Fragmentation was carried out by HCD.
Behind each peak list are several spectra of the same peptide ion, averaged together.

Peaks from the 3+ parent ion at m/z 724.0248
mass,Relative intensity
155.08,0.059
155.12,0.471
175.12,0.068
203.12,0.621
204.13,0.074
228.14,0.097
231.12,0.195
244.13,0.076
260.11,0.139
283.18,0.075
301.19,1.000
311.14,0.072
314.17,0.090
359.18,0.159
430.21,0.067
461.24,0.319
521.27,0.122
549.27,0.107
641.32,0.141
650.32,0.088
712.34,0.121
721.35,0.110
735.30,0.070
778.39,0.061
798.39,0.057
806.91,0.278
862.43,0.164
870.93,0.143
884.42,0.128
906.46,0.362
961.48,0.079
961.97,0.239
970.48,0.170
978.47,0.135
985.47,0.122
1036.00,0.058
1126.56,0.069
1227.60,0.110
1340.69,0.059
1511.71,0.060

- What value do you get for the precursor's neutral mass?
  That works out to 2169.053 Da: (m/z − 1.00728) × 3.

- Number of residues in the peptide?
  20 residues long.

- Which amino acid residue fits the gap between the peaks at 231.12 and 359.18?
  They sit 128.06 apart, and that matches glutamine (Q) (residue mass 128.06).

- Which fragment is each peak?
  y2 204.13
y3 301.19
y5 521.27
y6 650.32
y7 721.35
y8 884.42
y10 1126.56
y11 1227.60
y12 1340.69
y14++ 778.39
y15++ 806.91
y16++ 870.93
y17++ 906.46
y18++ 970.48
y19++ 1036.00
b2 231.12
b3 359.18
b4 430.21
y3-H2O 283.18
y15-NH3++ 798.39
y16-NH3++ 862.43
y18-H2O++ 961.48
y18-NH3++ 961.97
a2 203.12
int PG 155.08
int MQ 260.11

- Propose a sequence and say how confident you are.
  {"VMQAQGSQLTNKYAEGYPGK": "very high, 99%"}